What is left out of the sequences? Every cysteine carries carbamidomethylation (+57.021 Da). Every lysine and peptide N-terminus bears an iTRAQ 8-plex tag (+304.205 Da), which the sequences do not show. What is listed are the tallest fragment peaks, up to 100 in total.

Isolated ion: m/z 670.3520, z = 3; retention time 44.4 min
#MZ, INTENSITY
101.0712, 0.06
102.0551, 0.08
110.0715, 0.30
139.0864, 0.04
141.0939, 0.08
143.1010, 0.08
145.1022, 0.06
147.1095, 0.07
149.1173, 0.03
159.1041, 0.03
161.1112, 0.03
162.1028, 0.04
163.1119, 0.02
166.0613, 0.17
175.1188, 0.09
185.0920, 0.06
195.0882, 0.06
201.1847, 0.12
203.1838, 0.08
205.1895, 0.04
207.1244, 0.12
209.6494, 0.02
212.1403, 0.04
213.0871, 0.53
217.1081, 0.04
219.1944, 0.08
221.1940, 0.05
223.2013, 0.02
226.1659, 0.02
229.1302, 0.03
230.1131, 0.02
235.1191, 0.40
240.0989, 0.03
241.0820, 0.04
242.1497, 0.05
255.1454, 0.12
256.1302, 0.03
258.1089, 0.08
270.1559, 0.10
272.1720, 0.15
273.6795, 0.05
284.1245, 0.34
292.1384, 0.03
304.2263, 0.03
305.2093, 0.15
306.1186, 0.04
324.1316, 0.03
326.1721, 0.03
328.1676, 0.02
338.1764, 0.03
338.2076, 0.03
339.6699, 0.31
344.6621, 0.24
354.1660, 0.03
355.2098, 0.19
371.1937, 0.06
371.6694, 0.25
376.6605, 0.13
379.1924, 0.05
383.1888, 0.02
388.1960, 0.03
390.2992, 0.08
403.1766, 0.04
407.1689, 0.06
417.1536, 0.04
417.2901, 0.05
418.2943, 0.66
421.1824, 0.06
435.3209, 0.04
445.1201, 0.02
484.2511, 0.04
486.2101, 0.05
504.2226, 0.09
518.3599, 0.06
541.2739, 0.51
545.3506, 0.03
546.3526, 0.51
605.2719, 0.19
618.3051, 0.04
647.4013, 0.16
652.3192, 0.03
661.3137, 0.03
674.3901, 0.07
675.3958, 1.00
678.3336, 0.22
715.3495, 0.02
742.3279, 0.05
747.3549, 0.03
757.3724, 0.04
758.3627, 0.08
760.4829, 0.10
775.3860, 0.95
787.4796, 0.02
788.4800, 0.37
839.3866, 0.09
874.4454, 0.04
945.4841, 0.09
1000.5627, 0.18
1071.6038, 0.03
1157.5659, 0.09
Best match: LQELPDAVPHGEM(+15.99)PR
Estimated confidence: confident
Close rivals: n/a
Formula: C80[13C]7H141N24[15N]O27S; Calculated monoisotopic mass: 2008.0355 Da; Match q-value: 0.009; Protein: DNA replication licensing factor MCM5 (Mcm5, A0ABK0M285); Residues: 229-243; Measured neutral mass: 2008.034 Da; Order not shown by the fragments: P5-D6, G11-M13
Explained peaks: 175.12 (y1), 272.17 (y2), 605.27 (y5), 742.33 (y6), 371.67 (y6++), 839.39 (y7), 418.29 (b1), 546.35 (b2), 675.40 (b3), 788.48 (b4), 1000.56 (b6), 1071.60 (b7), 255.15 (y2-NH3), 355.21 (y3-CH4SO), 484.25 (y4-CH4SO), 541.27 (y5-CH4SO), 678.33 (y6-CH4SO), 339.67 (y6-CH4SO++), 775.39 (y7-CH4SO), 874.45 (y8-CH4SO), 945.48 (y9-CH4SO), 1157.57 (y11-CH4SO), 390.30 (a1), 518.36 (a2), 647.40 (a3), 760.48 (a4), 284.12 (int PDA), 292.14 (int PHG), 306.12 (int HGE-H2O), 324.13 (int HGE), 326.17 (int LPD), 371.19 (int QEL), 383.19 (int PDAV), 421.18 (int PHGE), 101.07 (imm Q), 102.06 (imm E), 110.07 (imm H), 305.21 (cleaved tag)

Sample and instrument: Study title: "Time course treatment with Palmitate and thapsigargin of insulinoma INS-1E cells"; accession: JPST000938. Species of origin: Rattus rattus. Sample conditions: material: INS-1E insulinoma cells; strain: INS-1E. The proteins had been digested by trypsin. Acquisition details: instrument LTQ Orbitrap Velos, fragmentation HCD.